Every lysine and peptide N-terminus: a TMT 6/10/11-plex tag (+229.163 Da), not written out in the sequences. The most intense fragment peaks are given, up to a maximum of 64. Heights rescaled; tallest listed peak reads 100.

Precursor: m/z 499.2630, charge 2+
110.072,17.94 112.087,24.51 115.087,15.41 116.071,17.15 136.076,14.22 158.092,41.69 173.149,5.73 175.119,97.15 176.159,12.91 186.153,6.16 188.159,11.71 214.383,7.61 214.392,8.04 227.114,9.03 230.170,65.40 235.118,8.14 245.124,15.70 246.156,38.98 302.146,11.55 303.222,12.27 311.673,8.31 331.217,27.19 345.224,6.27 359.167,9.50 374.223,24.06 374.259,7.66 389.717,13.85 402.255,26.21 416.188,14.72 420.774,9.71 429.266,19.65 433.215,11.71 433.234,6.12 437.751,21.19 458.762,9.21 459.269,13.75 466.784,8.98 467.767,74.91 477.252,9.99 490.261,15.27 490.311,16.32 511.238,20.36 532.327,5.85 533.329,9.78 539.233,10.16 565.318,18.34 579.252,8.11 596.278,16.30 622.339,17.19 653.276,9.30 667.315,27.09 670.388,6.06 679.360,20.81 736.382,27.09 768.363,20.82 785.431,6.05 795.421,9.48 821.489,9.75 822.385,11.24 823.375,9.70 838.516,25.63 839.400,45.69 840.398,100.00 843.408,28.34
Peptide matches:
  TAYGGGSR, probability 0.99
Modified residues: only the fixed ones | Chemical formula: C39[13C]4H69N12[15N]O14 | Theoretical neutral mass: 996.5191 Da | Bond coverage: 7 of 7 | Measured neutral mass: 996.511 Da
Assigned peaks: 175.119 is y1+; 433.215 is y5+; 596.278 is y6+; 667.315 is y7+; 331.217 is b1+; 402.255 is b2+; 565.318 is b3+; 622.339 is b4+; 679.360 is b5+; 736.382 is b6+; 158.092 is y1-NH3+; 245.124 is y2-NH3+; 302.146 is y3-NH3+; 359.167 is y4-NH3+; 416.188 is y5-NH3+; 579.252 is y6-NH3+; 303.222 is a1+; 374.259 is a2+; 490.261 is parent-H2O++; 112.087 is imm R-NH3; 136.076 is imm Y; 230.170 is cleaved tag

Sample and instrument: The sample was taken from Equus caballus. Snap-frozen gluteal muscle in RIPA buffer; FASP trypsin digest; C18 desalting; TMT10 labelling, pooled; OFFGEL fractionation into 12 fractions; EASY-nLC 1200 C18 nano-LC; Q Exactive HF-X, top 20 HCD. Conditions of this sample: strain: Warmblood; material: gluteus medius muscle; mixed groups: myofibrillar myopathy and control horses in one TMT10 set; extract: RIPA buffer protein extract, tryptic peptides. Peptides were produced with trypsin as the protease.